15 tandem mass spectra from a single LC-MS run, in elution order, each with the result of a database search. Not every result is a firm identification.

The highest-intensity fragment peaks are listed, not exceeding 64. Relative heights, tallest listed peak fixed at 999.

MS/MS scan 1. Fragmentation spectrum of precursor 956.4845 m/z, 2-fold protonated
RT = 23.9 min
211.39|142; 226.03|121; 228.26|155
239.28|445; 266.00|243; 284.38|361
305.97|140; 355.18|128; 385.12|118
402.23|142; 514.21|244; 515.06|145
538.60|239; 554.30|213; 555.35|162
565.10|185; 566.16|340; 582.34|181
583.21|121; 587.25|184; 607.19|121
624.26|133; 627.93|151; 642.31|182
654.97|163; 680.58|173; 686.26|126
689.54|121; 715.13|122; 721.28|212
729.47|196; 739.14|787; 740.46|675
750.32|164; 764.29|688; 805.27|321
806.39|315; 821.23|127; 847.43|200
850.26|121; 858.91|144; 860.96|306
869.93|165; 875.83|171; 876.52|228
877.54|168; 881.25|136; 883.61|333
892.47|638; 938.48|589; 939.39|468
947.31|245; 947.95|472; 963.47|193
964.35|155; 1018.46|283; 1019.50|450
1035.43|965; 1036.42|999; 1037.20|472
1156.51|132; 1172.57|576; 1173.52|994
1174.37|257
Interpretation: RVYYPGLADHPGAETHK selected as M+1
Confidence in the match: firm, 99%
Other possibilities: none
Calculated monoisotopic mass: 1909.9435 Da | Matched intensity: 27% | Order not shown by the fragments: R1-Y4, P5-D9, G12-A13, H16-K17
Assigned peaks: 228.26 [a2] | 284.38 [y2] | 385.12 [y3] | 402.23 [b3-NH3] | 514.21 [y4] | 554.30 [a4] | 565.10 [b4-NH3] | 582.34 [b4] | 624.26 [y6-H2O] | 642.31 [y6] | 721.28 [y7-H2O] | 739.14 [y7] | 876.52 [y8] | 1018.46 [b9-NH3] | 1035.43 [b9] | 1172.57 [b10]

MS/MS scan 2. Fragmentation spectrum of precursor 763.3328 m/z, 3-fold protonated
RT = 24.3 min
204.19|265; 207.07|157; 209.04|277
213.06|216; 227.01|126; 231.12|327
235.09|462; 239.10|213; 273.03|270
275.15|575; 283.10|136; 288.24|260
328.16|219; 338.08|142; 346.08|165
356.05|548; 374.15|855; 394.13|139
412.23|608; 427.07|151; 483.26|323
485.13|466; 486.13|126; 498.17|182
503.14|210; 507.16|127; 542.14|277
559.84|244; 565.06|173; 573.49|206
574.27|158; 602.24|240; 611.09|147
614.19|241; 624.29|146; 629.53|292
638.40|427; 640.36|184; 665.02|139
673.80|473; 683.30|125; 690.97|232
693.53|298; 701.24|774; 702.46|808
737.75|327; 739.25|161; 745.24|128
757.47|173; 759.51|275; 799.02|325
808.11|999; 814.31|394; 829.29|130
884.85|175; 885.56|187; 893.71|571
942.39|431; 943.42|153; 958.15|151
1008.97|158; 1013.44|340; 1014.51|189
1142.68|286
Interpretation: C(pyrocam)ETEGNPHTHEAGALSMAHAGK
Confidence in the match: fair, 75%
Other possibilities: none
Assigned peaks: 204.19 [y2] | 273.03 [b2] | 275.15 [y3] | 346.08 [a3] | 356.05 [b3-H2O] | 374.15 [b3] | 394.13 [y4-H2O] | 412.23 [y4] | 483.26 [y5] | 485.13 [b4-H2O] | 486.13 [b4-H2O 13C] | 503.14 [b4] | 507.16 [y11++] | 542.14 [b5-H2O] | 614.19 [y6] | 638.40 [b11++] | 640.36 [y13++] | 673.80 [b12++] | 683.30 [y7-H2O] | 690.97 [y14++] | 701.24 [y7] | 702.46 [b13++] | 737.75 [b14++] | 757.47 [precursor-H2O+++] | 759.51 [y15++] | 808.11 [y16++] | 814.31 [y8] | 885.56 [y9] | 893.71 [y18++] | 942.39 [y10] | 943.42 [y10 13C] | 958.15 [y19++] | 1013.44 [y11] | 1014.51 [y11 13C] | 1142.68 [y12]

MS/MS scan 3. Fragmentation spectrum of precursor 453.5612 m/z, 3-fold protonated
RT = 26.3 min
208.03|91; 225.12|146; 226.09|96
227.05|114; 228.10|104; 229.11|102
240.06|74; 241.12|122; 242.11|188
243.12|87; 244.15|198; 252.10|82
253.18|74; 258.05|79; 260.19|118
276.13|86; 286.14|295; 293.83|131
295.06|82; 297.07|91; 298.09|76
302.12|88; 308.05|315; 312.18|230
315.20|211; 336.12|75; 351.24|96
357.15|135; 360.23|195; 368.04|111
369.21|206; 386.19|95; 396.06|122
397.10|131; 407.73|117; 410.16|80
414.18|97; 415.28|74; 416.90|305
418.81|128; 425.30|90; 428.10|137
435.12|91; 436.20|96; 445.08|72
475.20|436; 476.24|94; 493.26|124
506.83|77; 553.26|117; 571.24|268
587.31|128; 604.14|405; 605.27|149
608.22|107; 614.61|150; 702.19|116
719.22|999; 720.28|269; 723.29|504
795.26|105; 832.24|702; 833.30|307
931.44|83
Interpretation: IQDAVLN(deam)EYHR
Confidence in the match: good, 95%
Other possibilities: none
Calculated monoisotopic mass: 1357.6626 Da | Matched intensity: 43% | Order not shown by the fragments: I1-Q2, H10-R11
Assigned peaks: 242.11 [b2] | 312.18 [y2] | 357.15 [b3] | 360.23 [y5++] | 410.16 [b4-H2O] | 416.90 [y6++] | 428.10 [b4] | 475.20 [y3] | 476.24 [y3 13C] | 604.14 [y4] | 605.27 [y4 13C] | 719.22 [y5] | 720.28 [y5 13C] | 832.24 [y6] | 833.30 [y6 13C] | 931.44 [y7]

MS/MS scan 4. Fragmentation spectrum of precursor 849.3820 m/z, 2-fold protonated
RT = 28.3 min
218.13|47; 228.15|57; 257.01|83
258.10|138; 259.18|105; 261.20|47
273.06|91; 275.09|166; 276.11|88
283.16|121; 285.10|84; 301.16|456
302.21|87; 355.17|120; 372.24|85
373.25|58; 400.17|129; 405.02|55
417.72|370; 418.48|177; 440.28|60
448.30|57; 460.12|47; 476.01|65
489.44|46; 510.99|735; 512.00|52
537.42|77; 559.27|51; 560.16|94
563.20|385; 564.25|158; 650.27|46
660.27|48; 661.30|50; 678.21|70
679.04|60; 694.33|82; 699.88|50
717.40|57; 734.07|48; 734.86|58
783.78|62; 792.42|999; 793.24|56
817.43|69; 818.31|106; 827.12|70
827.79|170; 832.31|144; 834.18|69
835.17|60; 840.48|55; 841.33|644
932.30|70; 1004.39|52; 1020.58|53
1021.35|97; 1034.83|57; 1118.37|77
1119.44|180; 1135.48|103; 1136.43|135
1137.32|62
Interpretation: NGQ(deam)VYDADRDTWTR
Confidence in the match: speculative, 20%
Other possibilities: N(deam)GQVYDADRDTWTR [speculative, 20%]
The doubt is over which residue is modified.
Assigned peaks (best match): 258.10 [y2-H2O] | 273.06 [a3] | 276.11 [y2] | 283.16 [b3-H2O] | 301.16 [b3] | 372.24 [a4] | 400.17 [b4] | 510.99 [y8++ or b9++] | 563.20 [b5 or y4] | 650.27 [a6] | 792.42 [y13++] | 817.43 [y6-NH3] | 840.48 [precursor-H2O++] | 841.33 [precursor-NH3++] | 932.30 [y7-NH3] | 1135.48 [y9 or b10]

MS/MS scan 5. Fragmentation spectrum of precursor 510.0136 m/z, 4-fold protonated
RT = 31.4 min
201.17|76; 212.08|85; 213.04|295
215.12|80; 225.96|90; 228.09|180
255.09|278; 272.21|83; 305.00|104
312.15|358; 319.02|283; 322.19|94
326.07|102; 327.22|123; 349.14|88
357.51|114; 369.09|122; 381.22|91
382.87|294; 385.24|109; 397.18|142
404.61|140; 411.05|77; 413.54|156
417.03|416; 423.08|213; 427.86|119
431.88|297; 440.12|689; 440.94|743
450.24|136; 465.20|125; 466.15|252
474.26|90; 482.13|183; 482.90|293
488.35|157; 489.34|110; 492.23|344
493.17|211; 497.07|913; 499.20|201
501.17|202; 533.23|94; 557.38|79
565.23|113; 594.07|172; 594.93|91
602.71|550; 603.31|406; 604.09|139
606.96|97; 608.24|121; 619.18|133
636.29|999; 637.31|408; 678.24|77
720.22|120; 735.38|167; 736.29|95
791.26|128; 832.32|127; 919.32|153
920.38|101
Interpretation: RDLNHQDLPDPVADRFK selected as M+1
Confidence in the match: firm, 98%
Other possibilities: none
Calculated monoisotopic mass: 2035.0235 Da | Matched intensity: 38% | Order not shown by the fragments: R1-D2, H5-Q6, V12-A13, R15-K17
Assigned peaks: 255.09 [b2-NH3] | 272.21 [b2] | 382.87 [b6++] | 385.24 [b3] | 417.03 [y7++] | 440.12 [b7++] | 450.24 [y3] | 474.26 [y8++] | 497.07 [b8++] | 499.20 [b4] | 565.23 [y4] | 602.71 [b10++] | 636.29 [y5 or b5] | 735.38 [y6] | 832.32 [y7]

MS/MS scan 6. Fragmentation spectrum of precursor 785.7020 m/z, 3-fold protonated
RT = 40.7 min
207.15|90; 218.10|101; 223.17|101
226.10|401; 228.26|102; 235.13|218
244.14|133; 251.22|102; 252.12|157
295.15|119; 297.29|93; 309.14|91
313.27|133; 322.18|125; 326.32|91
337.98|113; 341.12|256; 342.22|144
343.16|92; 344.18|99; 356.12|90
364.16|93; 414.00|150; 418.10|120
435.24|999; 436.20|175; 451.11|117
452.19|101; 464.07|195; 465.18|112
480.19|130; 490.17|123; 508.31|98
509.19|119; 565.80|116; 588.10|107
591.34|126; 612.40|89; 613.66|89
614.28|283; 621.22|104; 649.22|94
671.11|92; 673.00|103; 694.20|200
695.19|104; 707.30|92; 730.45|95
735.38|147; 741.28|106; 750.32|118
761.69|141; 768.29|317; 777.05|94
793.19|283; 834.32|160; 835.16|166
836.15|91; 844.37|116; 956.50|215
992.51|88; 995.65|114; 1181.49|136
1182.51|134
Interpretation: no confident match

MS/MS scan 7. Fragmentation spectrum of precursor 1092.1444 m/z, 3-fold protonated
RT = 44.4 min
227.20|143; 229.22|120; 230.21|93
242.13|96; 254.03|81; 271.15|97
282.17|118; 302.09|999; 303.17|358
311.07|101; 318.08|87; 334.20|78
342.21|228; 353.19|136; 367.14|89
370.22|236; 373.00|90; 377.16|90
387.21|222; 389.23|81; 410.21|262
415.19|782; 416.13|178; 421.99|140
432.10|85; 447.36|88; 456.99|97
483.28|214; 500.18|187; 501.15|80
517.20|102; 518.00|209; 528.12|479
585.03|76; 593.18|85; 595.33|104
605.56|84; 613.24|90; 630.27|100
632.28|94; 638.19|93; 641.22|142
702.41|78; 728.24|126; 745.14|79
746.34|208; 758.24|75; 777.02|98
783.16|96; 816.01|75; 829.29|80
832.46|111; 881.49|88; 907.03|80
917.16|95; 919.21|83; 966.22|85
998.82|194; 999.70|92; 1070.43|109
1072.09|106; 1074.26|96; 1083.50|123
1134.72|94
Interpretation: DADLLISEC(cam)NFYADQDGTSAGHM(ox)NSLEAGR selected as M+1
Confidence in the match: firm, 98%
Other possibilities: none
Calculated monoisotopic mass: 3272.3986 Da | Matched intensity: 40% | Order not shown by the fragments: D1-D3, I6-N10, F11-Y12, D14-D16, G17-H22, S25-L26, A28-R30
Assigned peaks: 302.09 [b3] | 303.17 [y3] | 415.19 [b4] | 416.13 [b4 13C] | 432.10 [y4] | 447.36 [y8++] | 528.12 [b5] | 632.28 [y6] | 702.41 [y14++] | 728.24 [b7 or y7-H2O] | 746.34 [y7] | 881.49 [y17++] | 917.16 [y18++] | 1070.43 [y10-NH3] | 1072.09 [y20++]

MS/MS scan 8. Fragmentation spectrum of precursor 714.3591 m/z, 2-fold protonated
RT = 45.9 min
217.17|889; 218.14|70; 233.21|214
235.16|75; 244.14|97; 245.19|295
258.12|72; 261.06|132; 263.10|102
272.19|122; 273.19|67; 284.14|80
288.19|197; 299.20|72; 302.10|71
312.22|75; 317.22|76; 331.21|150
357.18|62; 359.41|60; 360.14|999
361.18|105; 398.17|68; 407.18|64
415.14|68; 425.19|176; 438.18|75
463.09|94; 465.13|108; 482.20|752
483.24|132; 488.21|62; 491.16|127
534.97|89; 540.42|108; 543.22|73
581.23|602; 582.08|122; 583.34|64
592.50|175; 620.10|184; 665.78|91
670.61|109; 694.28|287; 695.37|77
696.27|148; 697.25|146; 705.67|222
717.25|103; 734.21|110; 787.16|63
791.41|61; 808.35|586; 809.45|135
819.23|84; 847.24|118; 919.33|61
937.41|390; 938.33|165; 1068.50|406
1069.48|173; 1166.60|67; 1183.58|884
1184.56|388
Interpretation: PFDMENLVGHIR
Confidence in the match: firm, 99%
Other possibilities: none
Calculated monoisotopic mass: 1426.7027 Da | Matched intensity: 77% | Order not shown by the fragments: I11-R12
Assigned peaks: 217.17 [a2] | 245.19 [b2] | 288.19 [y2] | 360.14 [b3] | 361.18 [b3 13C] | 407.18 [y3-H2O] | 425.19 [y3] | 463.09 [a4] | 465.13 [y4-NH3] | 482.20 [y4] | 483.24 [y4 13C] | 491.16 [b4] | 534.97 [y9++] | 581.23 [y5] | 582.08 [y5 13C] | 583.34 [y10-H2O++] | 592.50 [y10++] | 620.10 [b5] | 665.78 [y11++] | 694.28 [y6] | 695.37 [y6 13C] | 717.25 [b6-NH3] | 734.21 [b6] | 791.41 [y7-NH3] | 808.35 [y7] | 809.45 [y7 13C] | 847.24 [b7] | 919.33 [y8-H2O] | 937.41 [y8] | 938.33 [y8 13C] | 1068.50 [y9] | 1069.48 [y9 13C] | 1166.60 [y10-NH3] | 1183.58 [y10] | 1184.56 [y10 13C]

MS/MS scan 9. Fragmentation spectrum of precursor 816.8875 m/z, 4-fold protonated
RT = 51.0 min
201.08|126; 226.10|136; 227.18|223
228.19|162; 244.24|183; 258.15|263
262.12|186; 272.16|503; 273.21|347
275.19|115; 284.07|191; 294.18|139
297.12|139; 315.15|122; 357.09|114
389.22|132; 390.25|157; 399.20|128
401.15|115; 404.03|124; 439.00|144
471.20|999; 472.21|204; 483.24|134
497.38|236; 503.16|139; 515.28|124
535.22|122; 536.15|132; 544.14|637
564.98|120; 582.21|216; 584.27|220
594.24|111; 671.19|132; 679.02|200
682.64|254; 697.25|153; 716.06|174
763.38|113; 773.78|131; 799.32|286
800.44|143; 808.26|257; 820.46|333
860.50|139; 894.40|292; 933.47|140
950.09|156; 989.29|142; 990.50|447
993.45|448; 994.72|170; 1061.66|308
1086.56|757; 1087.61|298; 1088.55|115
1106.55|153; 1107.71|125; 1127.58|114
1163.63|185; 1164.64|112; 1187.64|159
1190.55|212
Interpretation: no peptide assigned

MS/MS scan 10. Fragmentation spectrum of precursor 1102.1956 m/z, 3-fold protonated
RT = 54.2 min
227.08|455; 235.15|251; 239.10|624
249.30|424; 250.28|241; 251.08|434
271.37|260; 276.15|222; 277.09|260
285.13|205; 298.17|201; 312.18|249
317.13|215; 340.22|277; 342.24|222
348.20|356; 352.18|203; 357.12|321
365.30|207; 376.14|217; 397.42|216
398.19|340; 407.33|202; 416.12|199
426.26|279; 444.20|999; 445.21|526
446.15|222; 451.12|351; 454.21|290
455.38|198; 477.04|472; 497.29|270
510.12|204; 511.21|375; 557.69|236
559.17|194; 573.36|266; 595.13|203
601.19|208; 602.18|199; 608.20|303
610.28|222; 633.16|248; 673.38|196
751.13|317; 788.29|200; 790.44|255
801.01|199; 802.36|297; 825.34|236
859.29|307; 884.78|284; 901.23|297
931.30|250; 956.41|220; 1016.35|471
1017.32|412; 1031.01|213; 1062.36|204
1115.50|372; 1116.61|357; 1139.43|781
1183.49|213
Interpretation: YIAEPPSTAFESGGDYQYVLVDVENDPTVK selected as M+1
Confidence in the match: good, 90%
Other possibilities: none
Calculated monoisotopic mass: 3302.5507 Da | Matched intensity: 25% | Order not shown by the fragments: Y1-I2, P5-T8, A9-L20, P27-K30
Assigned peaks: 277.09 [b2] | 348.20 [b3] | 426.26 [y4-H2O] | 444.20 [y4] | 451.12 [y8++] | 477.04 [b4] | 559.17 [y5] | 673.38 [y6] | 802.36 [y7] | 859.29 [b8] | 901.23 [y8] | 1016.35 [y9] | 1115.50 [y10]

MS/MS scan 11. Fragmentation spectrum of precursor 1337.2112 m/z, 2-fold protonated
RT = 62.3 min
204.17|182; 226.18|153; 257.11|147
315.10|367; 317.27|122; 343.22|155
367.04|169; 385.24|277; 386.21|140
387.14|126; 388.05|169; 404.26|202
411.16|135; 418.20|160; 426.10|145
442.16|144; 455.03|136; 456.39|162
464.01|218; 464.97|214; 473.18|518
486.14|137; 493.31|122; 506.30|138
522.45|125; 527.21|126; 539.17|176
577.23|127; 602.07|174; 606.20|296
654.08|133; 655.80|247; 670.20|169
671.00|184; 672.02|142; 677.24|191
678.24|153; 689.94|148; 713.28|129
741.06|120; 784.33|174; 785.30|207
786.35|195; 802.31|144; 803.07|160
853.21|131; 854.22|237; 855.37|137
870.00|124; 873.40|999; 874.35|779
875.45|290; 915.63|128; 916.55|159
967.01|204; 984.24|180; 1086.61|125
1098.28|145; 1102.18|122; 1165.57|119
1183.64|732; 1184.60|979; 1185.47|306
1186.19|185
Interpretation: ALNGMDSLLSIVQM(ox)PGGVPVATTSIGK selected as M+1
Confidence in the match: good, 90%
Other possibilities: none
Calculated monoisotopic mass: 2671.3925 Da | Matched intensity: 26% | Order not shown by the fragments: A1-D6, S7-L8, L9-M14, G16-V18, P19-V20, G26-K27
Assigned peaks: 204.17 [y2] | 317.27 [y3] | 404.26 [y4] | 602.07 [b6] | 606.20 [y6] | 677.24 [y7] | 784.33 [b8-H2O] | 785.30 [b8-NH3] | 802.31 [b8] | 873.40 [y9] | 1086.61 [y12] | 1165.57 [y13-H2O] | 1183.64 [y13]

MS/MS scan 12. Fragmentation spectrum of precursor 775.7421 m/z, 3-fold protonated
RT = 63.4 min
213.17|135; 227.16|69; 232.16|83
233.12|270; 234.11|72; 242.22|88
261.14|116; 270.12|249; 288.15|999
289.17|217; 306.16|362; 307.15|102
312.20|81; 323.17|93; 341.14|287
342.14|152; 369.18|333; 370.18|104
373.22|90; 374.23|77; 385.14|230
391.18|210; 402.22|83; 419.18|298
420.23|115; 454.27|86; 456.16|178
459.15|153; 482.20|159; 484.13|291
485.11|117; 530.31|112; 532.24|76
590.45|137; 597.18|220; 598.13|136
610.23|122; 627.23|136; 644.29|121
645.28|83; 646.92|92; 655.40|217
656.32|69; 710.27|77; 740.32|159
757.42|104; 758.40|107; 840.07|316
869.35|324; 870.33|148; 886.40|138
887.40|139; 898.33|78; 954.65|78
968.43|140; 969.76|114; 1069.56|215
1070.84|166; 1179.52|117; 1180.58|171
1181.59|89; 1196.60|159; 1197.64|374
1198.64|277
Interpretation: unidentified

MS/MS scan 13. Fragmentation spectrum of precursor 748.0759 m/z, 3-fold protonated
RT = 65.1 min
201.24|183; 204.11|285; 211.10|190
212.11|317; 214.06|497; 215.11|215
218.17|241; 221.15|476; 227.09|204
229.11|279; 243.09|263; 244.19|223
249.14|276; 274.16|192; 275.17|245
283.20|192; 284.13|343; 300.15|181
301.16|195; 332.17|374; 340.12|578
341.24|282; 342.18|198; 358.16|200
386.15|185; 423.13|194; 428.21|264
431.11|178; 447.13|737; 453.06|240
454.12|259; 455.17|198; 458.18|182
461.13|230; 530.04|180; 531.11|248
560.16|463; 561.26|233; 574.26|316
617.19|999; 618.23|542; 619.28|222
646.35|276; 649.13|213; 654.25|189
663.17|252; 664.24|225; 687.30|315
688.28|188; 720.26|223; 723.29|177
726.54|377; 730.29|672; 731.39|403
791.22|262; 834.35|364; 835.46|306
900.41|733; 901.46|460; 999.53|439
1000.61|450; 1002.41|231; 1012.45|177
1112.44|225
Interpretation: NVSFTLEPNQIVGLIGLN(deam)GAGK
Confidence in the match: firm, 99%
Other possibilities: none
Calculated monoisotopic mass: 2241.2005 Da | Matched intensity: 41% | Order not shown by the fragments: N1-V2, F4-E7, P8-N9, Q10-I11, G13-L14, G21-K22
Assigned peaks: 204.11 [y2] | 214.06 [b2] | 275.17 [y3] | 301.16 [b3] | 332.17 [y4] | 431.11 [b4-NH3] | 447.13 [y5] | 531.11 [b5-H2O] | 560.16 [y6] | 617.19 [y7] | 726.54 [y15++] | 730.29 [y8] | 731.39 [y8 13C] | 791.22 [b7 or y16++] | 900.41 [y10] | 901.46 [y10 13C] | 999.53 [y11] | 1002.41 [b9] | 1112.44 [b10-H2O]

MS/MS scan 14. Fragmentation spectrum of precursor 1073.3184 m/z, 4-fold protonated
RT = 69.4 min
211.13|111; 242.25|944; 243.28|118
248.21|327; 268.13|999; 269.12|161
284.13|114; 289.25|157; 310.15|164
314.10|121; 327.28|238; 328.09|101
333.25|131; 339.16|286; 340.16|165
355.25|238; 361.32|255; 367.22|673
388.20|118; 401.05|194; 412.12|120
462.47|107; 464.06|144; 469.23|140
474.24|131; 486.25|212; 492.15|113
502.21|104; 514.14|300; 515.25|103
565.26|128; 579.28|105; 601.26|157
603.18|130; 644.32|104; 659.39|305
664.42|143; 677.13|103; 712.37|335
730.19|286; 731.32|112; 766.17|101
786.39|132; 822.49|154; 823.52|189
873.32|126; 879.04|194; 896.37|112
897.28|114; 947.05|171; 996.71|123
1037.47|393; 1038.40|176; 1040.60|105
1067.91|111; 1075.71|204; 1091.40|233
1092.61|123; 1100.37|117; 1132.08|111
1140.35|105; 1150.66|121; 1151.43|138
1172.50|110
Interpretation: GLAIPIVLDQNYEIVTTC(cam)HVQGIPSFC(cam)LLSQYGQIITK selected as M+1
Confidence in the match: good, 85%
Other possibilities: none
Calculated monoisotopic mass: 4288.2276 Da | Matched intensity: 30% | Order not shown by the fragments: G1-A3, P5-V7, L8-F26, C27-L28, S30-Q31, G33-Q34, T37-K38
Assigned peaks: 242.25 [b3] | 248.21 [y2] | 327.28 [a4] | 355.25 [b4] | 361.32 [y3] | 474.24 [y4] | 659.39 [y6] | 664.42 [b7] | 712.37 [y12++] | 822.49 [y7] | 1037.47 [y9] | 1038.40 [y9 13C] | 1150.66 [y10]

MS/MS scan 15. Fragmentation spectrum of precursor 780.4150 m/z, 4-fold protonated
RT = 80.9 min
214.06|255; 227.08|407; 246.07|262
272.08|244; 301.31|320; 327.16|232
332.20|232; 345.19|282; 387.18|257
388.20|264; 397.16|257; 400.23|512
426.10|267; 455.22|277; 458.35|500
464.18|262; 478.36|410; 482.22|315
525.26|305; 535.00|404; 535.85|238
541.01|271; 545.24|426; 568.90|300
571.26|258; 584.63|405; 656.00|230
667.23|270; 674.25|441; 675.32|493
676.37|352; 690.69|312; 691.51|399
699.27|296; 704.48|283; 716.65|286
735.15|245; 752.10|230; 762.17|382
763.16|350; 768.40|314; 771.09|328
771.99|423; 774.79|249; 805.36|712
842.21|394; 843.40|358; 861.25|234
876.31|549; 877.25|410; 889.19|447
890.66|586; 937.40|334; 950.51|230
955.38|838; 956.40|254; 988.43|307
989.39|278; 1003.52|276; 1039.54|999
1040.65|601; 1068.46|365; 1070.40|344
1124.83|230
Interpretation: AIDREQEILVNVADIVSNVYAMESAVLR selected as M+1
Confidence in the match: fair, 75%
Other possibilities: AIDREQEILVN(deam)VADIVSNVYAMESAVLR [speculative, 10%]
Deamidation and a 13C precursor both add about 1 Da.
Assigned peaks (best match): 272.08 [a3] | 387.18 [y3] | 458.35 [y4] | 478.36 [b8++] | 545.24 [y5] | 674.25 [y6] | 774.79 [b14-H2O++] | 805.36 [y7] | 876.31 [y8] | 937.40 [b8-H2O] | 955.38 [b8] | 956.40 [b8 13C] | 1039.54 [y9] | 1040.65 [y9 13C] | 1068.46 [b9]

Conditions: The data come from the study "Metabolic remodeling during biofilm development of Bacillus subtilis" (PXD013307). Biological source: Bacillus subtilis subsp. subtilis NCIB 3610 = ATCC 6051 = DSM 10. The sample: strain: NCIB 3610; material: pellicle biofilm cells; time: 28 h. Enzyme: trypsin. Fragmentation used: HCD. Fragments were measured at unit resolution, so match them within 0.5 m/z.